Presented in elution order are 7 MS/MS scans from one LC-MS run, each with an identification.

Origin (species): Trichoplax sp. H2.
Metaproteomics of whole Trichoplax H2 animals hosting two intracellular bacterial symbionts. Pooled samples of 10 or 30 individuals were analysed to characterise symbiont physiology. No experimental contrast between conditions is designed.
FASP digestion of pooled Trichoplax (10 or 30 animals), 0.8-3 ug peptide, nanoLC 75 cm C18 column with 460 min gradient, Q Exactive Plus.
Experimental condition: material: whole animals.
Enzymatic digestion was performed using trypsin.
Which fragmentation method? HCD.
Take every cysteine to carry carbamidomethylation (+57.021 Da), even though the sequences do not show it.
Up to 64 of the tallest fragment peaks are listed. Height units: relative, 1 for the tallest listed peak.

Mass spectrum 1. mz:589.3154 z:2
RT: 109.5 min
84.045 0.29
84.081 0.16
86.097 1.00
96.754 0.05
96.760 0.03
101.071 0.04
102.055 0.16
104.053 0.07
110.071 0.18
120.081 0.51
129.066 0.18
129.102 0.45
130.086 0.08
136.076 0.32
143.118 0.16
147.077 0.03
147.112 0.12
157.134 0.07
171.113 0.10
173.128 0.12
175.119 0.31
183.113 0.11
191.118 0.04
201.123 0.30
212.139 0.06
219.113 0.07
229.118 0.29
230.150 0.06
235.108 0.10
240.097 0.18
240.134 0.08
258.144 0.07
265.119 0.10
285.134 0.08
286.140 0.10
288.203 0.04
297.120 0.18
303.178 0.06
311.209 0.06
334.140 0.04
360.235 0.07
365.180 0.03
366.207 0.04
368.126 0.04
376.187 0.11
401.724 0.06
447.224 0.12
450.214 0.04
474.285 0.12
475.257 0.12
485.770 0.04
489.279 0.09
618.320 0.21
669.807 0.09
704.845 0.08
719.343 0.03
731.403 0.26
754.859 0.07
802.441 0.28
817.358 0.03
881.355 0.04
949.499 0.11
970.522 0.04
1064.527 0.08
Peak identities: {"175.119": "y1 +R", "360.235": "y3 +GK", "489.279": "y4 +E", "618.320": "y5 +E", "731.403": "y6 +I", "366.207": "y6²⁺", "802.441": "y7 +A", "401.724": "y7²⁺", "475.257": "y8²⁺ +F", "1064.527": "y9 +D", "229.118": "b2 +ID", "376.187": "b3 +F", "447.224": "b4 +A", "201.123": "a2", "191.118": "int. FA-CO", "219.113": "int. FA", "334.140": "int. DFA", "84.045": "E-H2O immonium", "84.081": "K-NH3 immonium", "86.097": "L/I immonium", "102.055": "E immonium", "120.081": "F immonium"}
Call: IDFAIEEGKR
Assignment confidence: 0.99
Other possibilities: none close
Share of listed intensity explained: 53%
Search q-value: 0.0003
Observed mass: 1176.616 Da

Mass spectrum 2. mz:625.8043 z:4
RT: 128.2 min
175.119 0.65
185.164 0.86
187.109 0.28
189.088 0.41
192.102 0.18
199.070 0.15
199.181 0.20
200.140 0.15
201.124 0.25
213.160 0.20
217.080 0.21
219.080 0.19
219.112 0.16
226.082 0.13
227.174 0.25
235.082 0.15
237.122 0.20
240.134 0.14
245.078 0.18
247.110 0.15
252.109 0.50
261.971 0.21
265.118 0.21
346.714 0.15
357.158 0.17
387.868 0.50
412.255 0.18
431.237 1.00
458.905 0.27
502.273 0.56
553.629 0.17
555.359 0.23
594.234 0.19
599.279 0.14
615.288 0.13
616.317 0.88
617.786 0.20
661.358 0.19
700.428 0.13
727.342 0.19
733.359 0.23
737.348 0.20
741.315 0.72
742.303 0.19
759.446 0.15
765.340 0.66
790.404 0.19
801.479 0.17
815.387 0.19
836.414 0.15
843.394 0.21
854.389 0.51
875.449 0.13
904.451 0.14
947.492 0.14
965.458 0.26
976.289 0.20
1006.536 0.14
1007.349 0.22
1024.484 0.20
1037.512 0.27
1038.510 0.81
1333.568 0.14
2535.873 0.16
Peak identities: {"175.119": "y1 +R", "431.237": "y4 +ANA", "502.273": "y5 +A", "616.317": "y6 +N", "252.109": "b2 +NH", "594.234": "b6", "741.315": "b7 +F", "854.389": "b8 +L", "843.394": "b16²⁺", "727.342": "y7-NH3", "815.387": "y16-NH3²⁺", "235.082": "b2-NH3"}
Call: NHNGNGFLPQHPPAFGAQNAANAR
Assignment confidence: 0.90
Other possibilities: none close
Share of listed intensity explained: 33%
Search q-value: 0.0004
Observed mass: 2499.188 Da

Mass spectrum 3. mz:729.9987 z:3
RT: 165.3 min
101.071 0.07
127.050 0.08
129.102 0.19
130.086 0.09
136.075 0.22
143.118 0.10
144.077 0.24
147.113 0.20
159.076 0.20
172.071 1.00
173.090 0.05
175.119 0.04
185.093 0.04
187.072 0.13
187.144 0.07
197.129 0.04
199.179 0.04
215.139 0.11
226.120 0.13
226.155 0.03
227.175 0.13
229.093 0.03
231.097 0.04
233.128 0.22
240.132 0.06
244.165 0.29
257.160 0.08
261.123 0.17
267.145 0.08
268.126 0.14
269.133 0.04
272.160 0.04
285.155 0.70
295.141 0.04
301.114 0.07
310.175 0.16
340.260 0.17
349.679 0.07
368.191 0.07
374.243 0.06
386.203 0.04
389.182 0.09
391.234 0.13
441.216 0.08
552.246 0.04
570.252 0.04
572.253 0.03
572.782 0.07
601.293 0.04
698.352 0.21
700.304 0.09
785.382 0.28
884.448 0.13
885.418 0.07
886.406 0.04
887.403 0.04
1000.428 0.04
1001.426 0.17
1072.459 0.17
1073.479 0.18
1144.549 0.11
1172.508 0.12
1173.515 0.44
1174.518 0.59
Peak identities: {"147.113": "y1 +K", "310.175": "y2 +Y", "601.293": "y4 +YQ", "698.352": "y5 +P", "349.679": "y5²⁺", "785.382": "y6 +S", "884.448": "y7 +V", "1144.549": "y9 +PY", "572.782": "y9²⁺", "187.072": "b2 +DA", "301.114": "b3 +N", "129.102": "y1-H2O", "130.086": "y1-NH3", "887.403": "y16-NH3²⁺", "159.076": "a2", "389.182": "int. PYQ", "552.246": "int. PYQY", "101.071": "Q immonium", "136.075": "Y immonium"}
Call: DANPSQEGTGSPYVSPYQYK
Assignment confidence: 0.90
Other possibilities: none close
Share of listed intensity explained: 27%
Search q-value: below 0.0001
Observed mass: 2186.974 Da
Likely interfering peptide: NGITADSVEEMYK, 2+, precursor 728.83. Ions: b2 172.071, b3 285.155, b4 386.203, y3 441.216, y8 1000.428, y10 1172.508

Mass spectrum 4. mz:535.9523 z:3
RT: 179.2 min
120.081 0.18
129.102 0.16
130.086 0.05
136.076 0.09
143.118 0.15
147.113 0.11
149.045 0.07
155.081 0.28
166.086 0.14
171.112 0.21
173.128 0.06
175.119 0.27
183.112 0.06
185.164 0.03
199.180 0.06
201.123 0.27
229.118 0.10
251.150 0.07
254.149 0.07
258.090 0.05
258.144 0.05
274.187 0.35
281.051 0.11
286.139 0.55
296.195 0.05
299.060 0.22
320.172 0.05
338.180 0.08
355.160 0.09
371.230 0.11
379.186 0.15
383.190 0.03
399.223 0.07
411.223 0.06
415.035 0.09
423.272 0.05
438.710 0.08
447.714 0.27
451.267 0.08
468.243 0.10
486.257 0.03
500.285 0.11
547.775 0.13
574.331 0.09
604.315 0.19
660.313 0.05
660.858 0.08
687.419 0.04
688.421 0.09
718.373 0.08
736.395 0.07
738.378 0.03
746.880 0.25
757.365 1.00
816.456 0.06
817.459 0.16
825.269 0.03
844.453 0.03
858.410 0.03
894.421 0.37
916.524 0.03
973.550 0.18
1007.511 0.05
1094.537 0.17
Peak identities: {"175.119": "y1 +R", "274.187": "y2 +V", "500.285": "y4 +PE", "660.313": "y5 +C", "757.365": "y6 +P", "379.186": "y6²⁺", "894.421": "y7 +H", "447.714": "y7²⁺", "1007.511": "y8 +I", "1094.537": "y9 +S", "547.775": "y9²⁺", "604.315": "y10²⁺ +I", "660.858": "y11²⁺ +I", "718.373": "y12²⁺ +D", "746.880": "y13²⁺ +G", "171.112": "b2 +IG", "286.139": "b3 +D", "399.223": "b4 +I", "438.710": "y7-H2O²⁺", "143.118": "a2", "258.144": "a3", "371.230": "a4", "173.128": "int. IS-CO", "183.112": "int. IS-H2O", "201.123": "int. IS", "229.118": "int. DI", "251.150": "int. IH", "258.090": "int. PC", "320.172": "int. SIH-H2O", "338.180": "int. SIH", "451.267": "int. ISIH"}
Call: IGDIISIHPCPEVR
Assignment confidence: 0.99
Other possibilities: none close
Share of listed intensity explained: 66%
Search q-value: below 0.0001
Observed mass: 1604.835 Da

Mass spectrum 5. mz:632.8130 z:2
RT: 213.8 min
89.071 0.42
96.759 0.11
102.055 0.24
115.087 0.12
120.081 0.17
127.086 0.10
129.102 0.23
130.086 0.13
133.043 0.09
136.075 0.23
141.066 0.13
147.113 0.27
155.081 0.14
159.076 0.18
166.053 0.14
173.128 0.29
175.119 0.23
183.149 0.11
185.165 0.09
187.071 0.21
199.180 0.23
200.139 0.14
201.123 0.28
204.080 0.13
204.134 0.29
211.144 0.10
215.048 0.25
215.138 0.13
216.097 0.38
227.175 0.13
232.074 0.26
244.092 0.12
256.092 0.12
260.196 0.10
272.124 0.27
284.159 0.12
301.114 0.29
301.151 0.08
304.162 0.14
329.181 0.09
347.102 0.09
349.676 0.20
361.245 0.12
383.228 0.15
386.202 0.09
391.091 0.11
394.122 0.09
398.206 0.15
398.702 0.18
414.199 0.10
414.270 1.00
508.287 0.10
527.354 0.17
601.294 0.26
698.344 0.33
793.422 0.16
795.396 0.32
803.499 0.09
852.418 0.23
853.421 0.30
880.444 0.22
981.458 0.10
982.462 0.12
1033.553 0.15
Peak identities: {"147.113": "y1 +K", "204.134": "y2 +G", "414.270": "y4 +PL", "527.354": "y5 +L", "803.499": "y7 +YL", "1033.553": "y9 +DD", "232.074": "b2 +AC", "347.102": "b3 +D", "129.102": "y1-H2O", "130.086": "y1-NH3", "204.080": "a2", "391.091": "int. CDD", "394.122": "int. DDY", "133.043": "C(cam) immonium", "136.075": "Y immonium"}
Call: ACDDYLLPLGK
Assignment confidence: 0.99
Other possibilities: none close
Share of listed intensity explained: 27%
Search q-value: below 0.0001
Observed mass: 1263.611 Da

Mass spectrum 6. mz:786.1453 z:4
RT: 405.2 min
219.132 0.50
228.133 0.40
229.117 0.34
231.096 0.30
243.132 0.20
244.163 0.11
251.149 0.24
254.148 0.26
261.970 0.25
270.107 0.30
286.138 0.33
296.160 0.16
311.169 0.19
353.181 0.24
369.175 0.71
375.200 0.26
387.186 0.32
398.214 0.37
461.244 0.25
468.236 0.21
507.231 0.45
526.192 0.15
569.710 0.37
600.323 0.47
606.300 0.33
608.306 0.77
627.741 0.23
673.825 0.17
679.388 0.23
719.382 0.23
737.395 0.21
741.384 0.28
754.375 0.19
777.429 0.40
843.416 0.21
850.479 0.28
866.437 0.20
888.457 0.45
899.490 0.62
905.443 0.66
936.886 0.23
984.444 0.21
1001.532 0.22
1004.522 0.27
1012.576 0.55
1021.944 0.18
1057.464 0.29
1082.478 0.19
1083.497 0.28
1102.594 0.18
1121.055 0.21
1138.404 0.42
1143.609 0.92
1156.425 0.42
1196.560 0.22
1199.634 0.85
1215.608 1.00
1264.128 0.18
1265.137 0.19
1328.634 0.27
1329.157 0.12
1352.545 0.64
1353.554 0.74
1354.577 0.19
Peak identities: {"741.384": "y6", "888.457": "y7 +F", "1001.532": "y8 +L", "1102.594": "y9 +T", "1199.634": "y10 +P", "600.323": "y10²⁺", "1264.128": "y22²⁺", "1328.634": "y23²⁺ +E", "286.138": "b3 +VDA", "387.186": "b4 +T", "369.175": "b4-H2O", "468.236": "b5-H2O"}
Call: VDATVESSLAQQHEVQGYPTLFFFKDGK
Assignment confidence: 0.90
Other possibilities: none close
Share of listed intensity explained: 21%
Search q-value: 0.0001
Observed mass: 3140.552 Da

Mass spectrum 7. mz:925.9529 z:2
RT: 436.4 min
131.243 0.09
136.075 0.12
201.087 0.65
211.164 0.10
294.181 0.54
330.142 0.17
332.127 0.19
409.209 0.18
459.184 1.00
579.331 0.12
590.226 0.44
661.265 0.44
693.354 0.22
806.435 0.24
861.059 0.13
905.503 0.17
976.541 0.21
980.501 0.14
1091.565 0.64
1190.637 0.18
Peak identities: {"294.181": "y2 +FK", "409.209": "y3 +D", "693.354": "y6 +NVA", "806.435": "y7 +L", "905.503": "y8 +V", "976.541": "y9 +A", "1091.565": "y10 +D", "1190.637": "y11 +V", "330.142": "b3 +(pyro)-QFA", "459.184": "b4 +E", "590.226": "b5 +M", "661.265": "b6 +A", "201.087": "int. AE", "332.127": "int. AEM"}
Call: (pyro)-QFAEMAVDAVLNVADFK
Assignment confidence: 0.99
Other possibilities: none close
Share of listed intensity explained: 88%
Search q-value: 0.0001
Observed mass: 1849.891 Da